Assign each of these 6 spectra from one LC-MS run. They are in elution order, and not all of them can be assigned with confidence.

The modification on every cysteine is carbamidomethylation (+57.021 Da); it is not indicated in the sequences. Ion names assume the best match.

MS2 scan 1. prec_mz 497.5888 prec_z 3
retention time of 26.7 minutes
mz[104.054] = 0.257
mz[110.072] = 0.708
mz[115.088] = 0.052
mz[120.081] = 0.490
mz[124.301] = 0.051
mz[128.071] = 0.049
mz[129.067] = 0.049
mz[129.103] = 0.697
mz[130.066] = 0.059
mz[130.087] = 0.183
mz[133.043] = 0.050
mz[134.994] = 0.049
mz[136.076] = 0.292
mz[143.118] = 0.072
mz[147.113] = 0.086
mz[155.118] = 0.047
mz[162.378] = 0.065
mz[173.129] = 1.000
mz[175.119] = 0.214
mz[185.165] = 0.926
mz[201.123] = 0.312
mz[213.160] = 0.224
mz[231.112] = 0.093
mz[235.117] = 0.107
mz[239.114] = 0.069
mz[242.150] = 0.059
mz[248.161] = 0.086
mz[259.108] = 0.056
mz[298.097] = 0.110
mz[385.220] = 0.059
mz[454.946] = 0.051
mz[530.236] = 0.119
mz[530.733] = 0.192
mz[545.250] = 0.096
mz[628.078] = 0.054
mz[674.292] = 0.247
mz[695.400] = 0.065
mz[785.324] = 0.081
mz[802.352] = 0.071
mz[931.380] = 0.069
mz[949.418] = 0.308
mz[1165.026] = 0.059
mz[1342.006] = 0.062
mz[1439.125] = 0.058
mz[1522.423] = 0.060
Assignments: 110.07 is H immonium, 120.08 is F immonium, 129.10 is y1-H2O+, 130.09 is y1-NH3+, 133.04 is C(cam) immonium, 147.11 is y1+, 173.13 is int. LS-CO, 185.17 is a2+, 201.12 is int. LS, 213.16 is b2+, 239.11 is int. HT, 242.15 is int. LQ, 248.16 is y2+, 298.10 is int. CH, 385.22 is y3+, 530.24 is y8-H2O++, 530.73 is y8-NH3++, 545.25 is y4+, 674.29 is y5+, 785.32 is y6-NH3+, 802.35 is y6+, 949.42 is y7+
Candidate sequences:
- VLSLQFQECHTK selected as M+1: 0.99
Neutral mass: 1489.745 Da (M+1 peak); Order not fixed by the main ion series: V1-L2, S3-Q5

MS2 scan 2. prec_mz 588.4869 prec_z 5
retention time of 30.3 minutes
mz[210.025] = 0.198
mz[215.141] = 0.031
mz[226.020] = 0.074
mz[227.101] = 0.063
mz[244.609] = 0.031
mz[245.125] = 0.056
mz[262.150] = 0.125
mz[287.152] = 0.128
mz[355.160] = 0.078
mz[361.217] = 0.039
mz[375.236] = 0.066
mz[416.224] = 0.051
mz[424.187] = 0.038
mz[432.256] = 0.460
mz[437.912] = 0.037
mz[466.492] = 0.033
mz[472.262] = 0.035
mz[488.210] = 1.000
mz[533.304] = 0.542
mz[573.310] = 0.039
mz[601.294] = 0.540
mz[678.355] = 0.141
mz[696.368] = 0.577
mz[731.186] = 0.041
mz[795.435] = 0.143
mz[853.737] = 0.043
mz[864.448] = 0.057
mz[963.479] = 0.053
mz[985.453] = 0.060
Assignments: 227.10 is int. PE, 244.61 is b4++, 245.13 is y2-NH3+, 262.15 is y2+, 355.16 is int. PEQ, 375.24 is y3+, 432.26 is y4+, 488.21 is b4+, 533.30 is y5+, 601.29 is b5+, 678.36 is y6-H2O+, 696.37 is y6+, 795.44 is y7+, 985.45 is b9+
Candidate sequences:
- SREDLPTADSDHFKTPEQSVYTGLSR selected as M+2: 0.90
Neutral mass: 2937.398 Da (M+2 peak); Order not fixed by the main ion series: S1-D4, P6-D9, S10-S19, S25-R26

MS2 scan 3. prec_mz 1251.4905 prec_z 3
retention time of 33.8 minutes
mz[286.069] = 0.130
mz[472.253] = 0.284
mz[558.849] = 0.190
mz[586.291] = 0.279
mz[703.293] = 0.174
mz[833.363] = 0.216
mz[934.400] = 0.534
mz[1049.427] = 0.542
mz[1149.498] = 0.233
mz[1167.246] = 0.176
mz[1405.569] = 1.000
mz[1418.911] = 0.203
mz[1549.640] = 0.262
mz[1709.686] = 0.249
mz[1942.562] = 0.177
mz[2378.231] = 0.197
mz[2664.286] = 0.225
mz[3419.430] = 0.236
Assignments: 472.25 is y4+, 586.29 is y5+, 703.29 is y12++, 833.36 is y7+, 934.40 is y8+, 1049.43 is y9+, 1405.57 is y12+, 1549.64 is y14+, 1709.69 is y15+
Candidate sequences:
- QFCYKTCPYNMEYQECGSPCVDTCSNPEAR selected as M+1: 0.35
- QFCYKTCPYN(+0.98)MEYQECGSPCVDTCSNPEAR: 0.35
- Q(+0.98)FCYKTCPYNMEYQECGSPCVDTCSNPEAR: 0.15
- QFCYKTCPYNMEYQ(+0.98)ECGSPCVDTCSNPEAR: 0.05
Species: Salmo salar; Neutral mass: 3751.450 Da (M+1 peak)

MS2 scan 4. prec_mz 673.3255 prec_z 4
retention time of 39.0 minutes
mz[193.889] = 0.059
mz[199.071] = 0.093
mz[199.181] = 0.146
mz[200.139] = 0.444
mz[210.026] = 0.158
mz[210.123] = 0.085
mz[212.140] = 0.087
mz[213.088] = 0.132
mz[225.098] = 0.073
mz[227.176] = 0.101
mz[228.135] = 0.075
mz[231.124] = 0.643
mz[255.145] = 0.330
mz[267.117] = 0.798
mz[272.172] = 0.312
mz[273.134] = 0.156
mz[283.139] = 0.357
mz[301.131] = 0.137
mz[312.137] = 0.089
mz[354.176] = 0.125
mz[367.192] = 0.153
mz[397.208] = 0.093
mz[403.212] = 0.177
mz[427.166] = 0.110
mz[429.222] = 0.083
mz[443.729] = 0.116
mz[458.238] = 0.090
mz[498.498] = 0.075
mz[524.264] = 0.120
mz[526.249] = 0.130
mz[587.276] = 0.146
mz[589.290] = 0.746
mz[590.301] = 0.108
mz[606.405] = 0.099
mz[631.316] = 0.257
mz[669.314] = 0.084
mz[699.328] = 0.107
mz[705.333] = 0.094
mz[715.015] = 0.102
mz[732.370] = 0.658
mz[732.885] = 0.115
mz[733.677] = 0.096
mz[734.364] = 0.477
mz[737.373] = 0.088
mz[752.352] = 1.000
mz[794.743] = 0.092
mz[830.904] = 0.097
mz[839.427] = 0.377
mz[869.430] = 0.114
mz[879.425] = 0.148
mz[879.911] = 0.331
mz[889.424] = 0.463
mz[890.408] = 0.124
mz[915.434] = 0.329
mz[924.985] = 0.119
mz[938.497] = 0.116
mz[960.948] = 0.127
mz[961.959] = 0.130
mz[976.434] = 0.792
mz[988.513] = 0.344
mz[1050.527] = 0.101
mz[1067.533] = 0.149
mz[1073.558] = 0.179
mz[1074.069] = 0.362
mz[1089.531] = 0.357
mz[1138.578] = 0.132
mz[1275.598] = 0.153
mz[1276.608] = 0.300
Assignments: 200.14 is a2+, 210.12 is b2-H2O+, 228.14 is b2+, 255.15 is y2-NH3+, 272.17 is y2+, 283.14 is int. PGQ, 354.18 is int. PGQA, 403.21 is y3+, 429.22 is b11+++, 524.26 is int. WLSH, 589.29 is y4+, 699.33 is b12-NH3++, 752.35 is y5+, 830.90 is y13++, 879.43 is y14++, 889.42 is y6+, 915.43 is b7-NH3+, 960.95 is y15++, 976.43 is y7+, 1089.53 is y8+, 1275.60 is y9+, 1276.61 is y9+ 13C
Candidate sequences:
- QVFEKHYPGQAEWLSHYWMPR selected as M+1: 0.99
Neutral mass: 2689.273 Da (M+1 peak); Order not fixed by the main ion series: Q1-V2, F3-H6, G9-A11, P20-R21

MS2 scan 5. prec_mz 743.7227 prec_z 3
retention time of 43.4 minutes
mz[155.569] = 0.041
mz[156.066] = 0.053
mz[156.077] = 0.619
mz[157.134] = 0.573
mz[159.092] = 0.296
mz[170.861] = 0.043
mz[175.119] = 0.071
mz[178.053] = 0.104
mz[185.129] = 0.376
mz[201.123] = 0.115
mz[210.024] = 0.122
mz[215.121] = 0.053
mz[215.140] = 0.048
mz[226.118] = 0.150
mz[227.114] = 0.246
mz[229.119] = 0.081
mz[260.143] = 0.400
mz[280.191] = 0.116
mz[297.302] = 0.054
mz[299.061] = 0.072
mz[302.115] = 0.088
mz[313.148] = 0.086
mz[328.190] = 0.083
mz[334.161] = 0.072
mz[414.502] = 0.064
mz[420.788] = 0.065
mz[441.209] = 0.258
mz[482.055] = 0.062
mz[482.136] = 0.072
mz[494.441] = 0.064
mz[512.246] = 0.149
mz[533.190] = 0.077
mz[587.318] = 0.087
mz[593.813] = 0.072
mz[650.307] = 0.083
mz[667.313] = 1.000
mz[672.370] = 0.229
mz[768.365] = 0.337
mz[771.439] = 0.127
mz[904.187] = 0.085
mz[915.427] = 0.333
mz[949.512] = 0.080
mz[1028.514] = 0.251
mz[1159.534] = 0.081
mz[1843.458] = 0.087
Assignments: 156.08 is y1+, 157.13 is a2+, 159.09 is W immonium, 185.13 is b2+, 201.12 is int. VE-CO, 227.11 is y2+, 229.12 is int. VE, 260.14 is int. MK, 302.12 is int. WD, 313.15 is int. PSQ, 334.16 is y6++, 441.21 is int. PSQQ, 512.25 is int. PSQQA, 667.31 is y6+, 672.37 is b6+, 768.37 is y7+, 771.44 is b7+, 915.43 is y8+, 1028.51 is y9+
Candidate sequences:
- AIMKVEVWDKLFTPSQQAH selected as M+1: 0.99
Neutral mass: 2228.146 Da (M+1 peak); Order not fixed by the main ion series: A1-I2, M3-E6, W8-K10, P14-Q17

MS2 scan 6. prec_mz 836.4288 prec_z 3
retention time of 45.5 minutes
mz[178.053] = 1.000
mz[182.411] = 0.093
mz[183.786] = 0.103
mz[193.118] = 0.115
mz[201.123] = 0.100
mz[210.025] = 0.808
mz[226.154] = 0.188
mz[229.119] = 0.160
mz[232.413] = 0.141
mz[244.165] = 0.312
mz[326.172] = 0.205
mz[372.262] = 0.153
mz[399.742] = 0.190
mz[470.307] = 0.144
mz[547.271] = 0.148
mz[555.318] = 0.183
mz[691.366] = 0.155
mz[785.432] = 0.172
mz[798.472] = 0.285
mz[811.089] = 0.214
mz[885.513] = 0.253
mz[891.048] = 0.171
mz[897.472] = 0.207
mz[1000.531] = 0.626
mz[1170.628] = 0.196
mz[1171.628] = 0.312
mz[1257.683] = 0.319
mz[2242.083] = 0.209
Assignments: 201.12 is a2+, 226.15 is y2-H2O+, 229.12 is b2+, 244.17 is y2+, 326.17 is int. PLD, 372.26 is y3+, 399.74 is y7++, 555.32 is int. PLDTK, 798.47 is y7+, 885.51 is y8+, 1000.53 is y9+, 1170.63 is y11+, 1171.63 is y11+ 13C, 1257.68 is y12+
Candidate sequences:
- VEKLADDFSLMSGLDSPLDTKPK selected as M+1: 0.90
Species: Salmo salar; Neutral mass: 2506.265 Da (M+1 peak); Order not fixed by the main ion series: V1-E2, K3-M11, G13-L14, P17-T20, P22-K23

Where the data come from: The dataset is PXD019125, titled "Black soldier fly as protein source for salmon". Species of origin: Salmo salar. Experimental condition: material: skin mucus; time: 7 weeks of feeding. Proteins were subjected to digestion with trypsin. Note that the data were acquired on Q Exactive with HCD fragmentation.